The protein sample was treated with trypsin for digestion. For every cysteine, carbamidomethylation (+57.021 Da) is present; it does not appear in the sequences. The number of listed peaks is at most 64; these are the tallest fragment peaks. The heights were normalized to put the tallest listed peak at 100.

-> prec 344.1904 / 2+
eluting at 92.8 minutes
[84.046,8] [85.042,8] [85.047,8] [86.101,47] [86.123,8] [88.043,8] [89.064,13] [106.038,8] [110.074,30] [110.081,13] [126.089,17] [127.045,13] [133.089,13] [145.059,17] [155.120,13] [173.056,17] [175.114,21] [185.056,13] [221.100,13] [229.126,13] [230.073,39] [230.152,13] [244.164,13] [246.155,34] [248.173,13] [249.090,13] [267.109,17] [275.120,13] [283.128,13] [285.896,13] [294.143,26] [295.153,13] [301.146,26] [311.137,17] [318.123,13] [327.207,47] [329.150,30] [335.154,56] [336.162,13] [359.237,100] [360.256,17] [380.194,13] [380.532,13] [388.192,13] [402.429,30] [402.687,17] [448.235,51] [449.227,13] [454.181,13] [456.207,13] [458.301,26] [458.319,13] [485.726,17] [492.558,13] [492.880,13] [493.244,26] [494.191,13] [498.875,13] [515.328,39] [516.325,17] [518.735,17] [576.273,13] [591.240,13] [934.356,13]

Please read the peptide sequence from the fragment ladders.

Precursor at m/z 344.1904 and 2+, hence neutral mass 686.366 Da.

y series from the C-terminal end, starting value H2O + H+ (19.018):
y1 175.114: +156.096 = R
y2 246.155: +71.041 = A
y3 359.237: +113.082 = L/I
y4 458.301: +99.064 = V
y5 515.328: +57.027 = G
Taking the last y ion from MH+ leaves 172.05 = a gap that could be D + G

Stepping through the b ions from the N-terminus, beginning from a proton (1.007):
b2 173.056: +172.049 = a gap that could be D + G
b3 230.073: +57.017 = G
b4 329.150: +99.077 = V
Going from the last b ion to the whole peptide (MH+ minus water): 340.21 = residues not identified by this step

Partial sequence: [gap 172.049]GVLAR. I and L are not distinguished.

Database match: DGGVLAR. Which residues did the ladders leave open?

DG weighs 172.048, for the gap of 172.049.
The peptide's calculated mass is 686.371 Da.

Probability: 0.99
Interpreted peaks:
y1 175.114
y2 246.155
y3 359.237
y4 458.301
y5 515.328
b2 173.056
b3 230.073
b4 329.150
y2-NH3 229.126
b4-H2O 311.137
a1 88.043
a2 145.059
a4 301.146
y5 isotope 516.325